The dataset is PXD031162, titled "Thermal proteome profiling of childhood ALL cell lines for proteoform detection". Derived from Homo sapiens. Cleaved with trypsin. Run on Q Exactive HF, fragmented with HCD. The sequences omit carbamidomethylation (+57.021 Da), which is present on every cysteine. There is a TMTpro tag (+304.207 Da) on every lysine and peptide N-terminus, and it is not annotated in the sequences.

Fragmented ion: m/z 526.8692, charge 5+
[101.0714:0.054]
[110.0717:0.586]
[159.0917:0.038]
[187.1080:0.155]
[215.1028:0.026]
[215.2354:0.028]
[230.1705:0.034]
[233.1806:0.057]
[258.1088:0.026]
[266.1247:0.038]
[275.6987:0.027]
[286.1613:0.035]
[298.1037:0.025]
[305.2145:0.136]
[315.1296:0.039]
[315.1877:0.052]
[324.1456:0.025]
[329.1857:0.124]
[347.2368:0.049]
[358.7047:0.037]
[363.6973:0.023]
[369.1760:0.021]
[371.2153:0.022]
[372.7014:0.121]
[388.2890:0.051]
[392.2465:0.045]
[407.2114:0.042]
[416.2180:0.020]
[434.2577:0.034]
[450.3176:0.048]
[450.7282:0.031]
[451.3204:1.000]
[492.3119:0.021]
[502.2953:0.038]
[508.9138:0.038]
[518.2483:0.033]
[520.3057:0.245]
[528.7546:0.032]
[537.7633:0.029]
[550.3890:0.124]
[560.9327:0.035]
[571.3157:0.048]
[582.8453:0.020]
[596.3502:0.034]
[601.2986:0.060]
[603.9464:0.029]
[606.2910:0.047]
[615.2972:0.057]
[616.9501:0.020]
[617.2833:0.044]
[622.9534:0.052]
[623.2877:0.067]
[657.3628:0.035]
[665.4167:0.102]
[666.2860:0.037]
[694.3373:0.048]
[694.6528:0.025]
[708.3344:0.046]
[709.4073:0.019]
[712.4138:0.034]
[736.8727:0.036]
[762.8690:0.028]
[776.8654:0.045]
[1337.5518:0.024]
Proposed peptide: SQHSSSSSHWHQEGVDVK
Conf.: 99%
Could also be: none found
PTMs: only the fixed ones | Precursor mass error: -1.3 ppm | Intensity explained: 77% | Backbone bonds with an ion: 14 of 17 | Source protein: Endoplasmic reticulum aminopeptidase 1 (ERAP1, Q9NZ08) | Location: 501-518 | Taxon: Homo sapiens | Measured neutral mass: 2629.310 Da | Order not fixed by the main ion series: S6-H9
Peaks accounted for:
[101.0714:0.054] [imm. Q]
[110.0717:0.586] [imm. H]
[159.0917:0.038] [imm. W]
[187.1080:0.155] [int(VD-CO)]
[215.1028:0.026] [int(VD)]
[215.2354:0.028] [unassigned]
[230.1705:0.034] [unassigned]
[233.1806:0.057] [unassigned]
[258.1088:0.026] [int(QE)]
[266.1247:0.038] [int(QH)]
[275.6987:0.027] [y2^2+]
[286.1613:0.035] [unassigned]
[298.1037:0.025] [unassigned]
[305.2145:0.136] [cleaved tag]
[315.1296:0.039] [int(QEG)]
[315.1877:0.052] [unassigned]
[324.1456:0.025] [int(HW)]
[329.1857:0.124] [b3^2+]
[347.2368:0.049] [unassigned]
[358.7047:0.037] [unassigned]
[363.6973:0.023] [b4-H2O^2+]
[369.1760:0.021] [unassigned]
[371.2153:0.022] [unassigned]
[372.7014:0.121] [b4^2+]
[388.2890:0.051] [unassigned]
[392.2465:0.045] [b1]
[407.2114:0.042] [b5-H2O^2+]
[416.2180:0.020] [b5^2+]
[434.2577:0.034] [unassigned]
[450.3176:0.048] [unassigned]
[450.7282:0.031] [b6-H2O^2+]
[451.3204:1.000] [y1]
[492.3119:0.021] [a2]
[502.2953:0.038] [b2-H2O]
[508.9138:0.038] [unassigned]
[518.2483:0.033] [b11^3+]
[520.3057:0.245] [b2]
[528.7546:0.032] [unassigned]
[537.7633:0.029] [b8-H2O^2+]
[550.3890:0.124] [y2]
[560.9327:0.035] [b12^3+]
[571.3157:0.048] [unassigned]
[582.8453:0.020] [unassigned]
[596.3502:0.034] [unassigned]
[601.2986:0.060] [unassigned]
[603.9464:0.029] [b13^3+]
[606.2910:0.047] [b9-H2O^2+]
[615.2972:0.057] [b9^2+]
[616.9501:0.020] [unassigned]
[617.2833:0.044] [unassigned]
[622.9534:0.052] [b14^3+]
[623.2877:0.067] [b14^3+ M+1]
[657.3628:0.035] [b3]
[665.4167:0.102] [y3]
[666.2860:0.037] [unassigned]
[694.3373:0.048] [unassigned]
[694.6528:0.025] [unassigned]
[708.3344:0.046] [b10^2+]
[709.4073:0.019] [unassigned]
[712.4138:0.034] [unassigned]
[736.8727:0.036] [unassigned]
[762.8690:0.028] [unassigned]
[776.8654:0.045] [b11^2+]
[1337.5518:0.024] [unassigned]